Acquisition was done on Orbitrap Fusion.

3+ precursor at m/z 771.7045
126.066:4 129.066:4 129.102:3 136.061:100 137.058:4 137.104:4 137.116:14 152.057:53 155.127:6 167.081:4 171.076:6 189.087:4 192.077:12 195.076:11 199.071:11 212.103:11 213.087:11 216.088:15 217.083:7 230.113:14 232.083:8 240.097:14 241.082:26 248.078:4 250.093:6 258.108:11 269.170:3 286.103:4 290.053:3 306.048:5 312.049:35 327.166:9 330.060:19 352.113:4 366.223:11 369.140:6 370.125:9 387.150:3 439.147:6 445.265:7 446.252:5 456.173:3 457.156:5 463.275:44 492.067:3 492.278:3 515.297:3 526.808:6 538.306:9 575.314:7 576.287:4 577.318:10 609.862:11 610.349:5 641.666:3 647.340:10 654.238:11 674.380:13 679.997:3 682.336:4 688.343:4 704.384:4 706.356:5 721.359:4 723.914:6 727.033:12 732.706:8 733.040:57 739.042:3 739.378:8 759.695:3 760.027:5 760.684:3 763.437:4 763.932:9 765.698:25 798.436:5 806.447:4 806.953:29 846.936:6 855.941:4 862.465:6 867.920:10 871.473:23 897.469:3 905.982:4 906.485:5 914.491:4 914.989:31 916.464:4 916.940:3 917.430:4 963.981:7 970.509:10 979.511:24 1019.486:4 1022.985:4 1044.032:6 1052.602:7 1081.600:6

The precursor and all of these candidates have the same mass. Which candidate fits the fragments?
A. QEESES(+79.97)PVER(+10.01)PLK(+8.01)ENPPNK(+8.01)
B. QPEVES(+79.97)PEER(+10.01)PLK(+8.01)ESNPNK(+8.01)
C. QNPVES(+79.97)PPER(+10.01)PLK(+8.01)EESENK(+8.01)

A, QEESES(+79.97)PVER(+10.01)PLK(+8.01)ENPPNK(+8.01). b and y ions matched in the spectrum: 15 for A, 5 for B and 3 for C.

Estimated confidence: 99%
Annotation: 463.275 is y4 | 914.989 is y16-H3PO4++ | 806.953 is y14-H3PO4++ | 241.082 is b2-NH3 | 765.698 is prec-H2O+++ | 979.511 is y17-H3PO4++ | 871.473 is y15-H3PO4++ | 230.113 is a2 | 240.097 is b2-H2O | 137.116 is y1-H2O | 674.380 is y11++ | 609.862 is y10++ | 258.108 is b2 | 366.223 is y3 | 577.318 is y5 | 763.932 is y13-NH3++ | 370.125 is b3-NH3 | 739.378 is prec-H3PO4+++ M+1 | 963.981 is y16++ | 1052.602 is y9 | 445.265 is y4-H2O | 369.140 is b3-H2O | 846.936 is y14-H2O++ | 1044.032 is y18-H3PO4++ | 155.127 is y1 | 526.808 is y9++ | 723.914 is y12++ | 706.356 is y6 | 446.252 is y4-NH3 | 457.156 is b4-NH3 | 763.437 is y13-H2O++ | 855.941 is y14++ | 1019.486 is y17-H2O++ | 688.343 is y6-H2O | 387.150 is b3 | 739.042 is prec-H3PO4+++ | 456.173 is b4-H2O | 269.170 is y2 | 492.278 is PVER(+10.01) internal